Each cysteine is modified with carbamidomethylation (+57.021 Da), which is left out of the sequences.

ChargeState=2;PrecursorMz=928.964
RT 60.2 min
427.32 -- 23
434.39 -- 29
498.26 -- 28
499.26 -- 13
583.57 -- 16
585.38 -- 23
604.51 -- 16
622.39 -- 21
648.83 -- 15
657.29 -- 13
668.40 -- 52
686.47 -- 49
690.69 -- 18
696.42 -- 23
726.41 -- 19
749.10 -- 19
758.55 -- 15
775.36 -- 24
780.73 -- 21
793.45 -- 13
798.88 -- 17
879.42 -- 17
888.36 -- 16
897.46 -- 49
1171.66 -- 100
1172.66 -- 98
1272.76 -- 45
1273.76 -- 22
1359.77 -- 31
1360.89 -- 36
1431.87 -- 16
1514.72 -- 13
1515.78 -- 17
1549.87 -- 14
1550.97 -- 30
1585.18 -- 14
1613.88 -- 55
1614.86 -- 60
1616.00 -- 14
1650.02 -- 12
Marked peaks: 427.32 b4, 498.26 b5, 499.26 b5 iso1, 585.38 b6, 668.40 b7-H2O, 686.47 b7, 1171.66 y11, 1272.76 y12, 1273.76 y12 iso1, 1359.77 y13, 1514.72 b15, 1613.88 b16, 1614.86 b16 iso1
Interpretation: AHAM[+15.9949]ASTPSPSEIFAVPK (0.90)
Elemental formula: C82H129N21O26S
Calculated mass: 1855.9138 Da
Share of listed intensity explained: 46%
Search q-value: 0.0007
Taxon: Drosophila melanogaster
Observed mass: 1855.913 Da

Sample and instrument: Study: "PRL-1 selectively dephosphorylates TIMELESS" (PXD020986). Sample origin: Drosophila melanogaster. The sample: strain: S2; material: cells, immunoprecipitated gel band. Digestion protease: trypsin. Mass spectrometer LTQ Orbitrap Elite, fragmentation CID. Fragments were measured at unit resolution, so match them within 0.5 m/z.